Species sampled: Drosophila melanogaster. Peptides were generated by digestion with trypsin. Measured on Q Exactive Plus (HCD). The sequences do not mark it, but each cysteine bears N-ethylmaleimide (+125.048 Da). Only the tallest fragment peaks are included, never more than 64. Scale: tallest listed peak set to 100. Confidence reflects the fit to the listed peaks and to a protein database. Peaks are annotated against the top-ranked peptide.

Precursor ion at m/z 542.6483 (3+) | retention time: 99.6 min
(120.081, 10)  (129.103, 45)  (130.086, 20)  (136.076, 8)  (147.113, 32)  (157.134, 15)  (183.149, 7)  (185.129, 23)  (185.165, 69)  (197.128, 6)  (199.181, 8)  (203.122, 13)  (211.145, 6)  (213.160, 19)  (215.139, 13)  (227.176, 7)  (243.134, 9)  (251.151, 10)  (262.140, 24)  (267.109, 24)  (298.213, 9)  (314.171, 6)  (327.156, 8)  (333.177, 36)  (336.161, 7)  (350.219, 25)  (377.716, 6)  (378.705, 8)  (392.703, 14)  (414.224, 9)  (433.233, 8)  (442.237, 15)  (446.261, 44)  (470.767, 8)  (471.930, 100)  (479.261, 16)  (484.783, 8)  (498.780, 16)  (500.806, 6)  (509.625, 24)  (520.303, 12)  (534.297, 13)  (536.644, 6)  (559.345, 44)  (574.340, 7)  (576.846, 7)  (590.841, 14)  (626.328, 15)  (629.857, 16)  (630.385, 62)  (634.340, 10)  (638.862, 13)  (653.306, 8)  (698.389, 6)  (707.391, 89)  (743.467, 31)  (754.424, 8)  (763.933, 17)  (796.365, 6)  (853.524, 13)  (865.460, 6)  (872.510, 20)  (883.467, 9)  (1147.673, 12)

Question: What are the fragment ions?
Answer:
147.11 → y_1 +K
262.14 → y_2 +D
333.18 → y_3 +A
446.26 → y_4 +L
559.35 → y_5 +L
630.39 → y_6 +A
743.47 → y_7 +L
872.51 → y_8 +E
500.81 → y_9(2+) +K
1147.67 → y_10 +F
574.34 → y_10(2+)
638.86 → y_11(2+) +E
707.39 → y_12(2+) +H
471.93 → y_12(3+)
763.93 → y_13(2+) +L
509.63 → y_13(3+)
213.16 → b_2 +VL
350.22 → b_3 +H
479.26 → b_4 +E
626.33 → b_5 +F
754.42 → b_6 +K
377.72 → b_6(2+)
883.47 → b_7 +E
442.24 → b_7(2+)
498.78 → b_8(2+) +L
534.30 → b_9(2+) +A
590.84 → b_10(2+) +L
129.10 → y_1-H2O
130.09 → y_1-NH3
629.86 → y_11-H2O(2+)
698.39 → y_12-H2O(2+)
865.46 → b_7-H2O
433.23 → b_7-H2O(2+)
185.17 → a_2
536.64 → p-H2O(3+)
157.13 → int. LA-CO
185.13 → int. LA
199.18 → int. LL-CO
215.14 → int. EL-CO
227.18 → int. LL
243.13 → int. EL
251.15 → int. LH
267.11 → int. HE
298.21 → int. LAL
314.17 → int. ELA
120.08 → imm. F

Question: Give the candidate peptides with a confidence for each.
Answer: {"VLHEFKELALLADK": "99%"}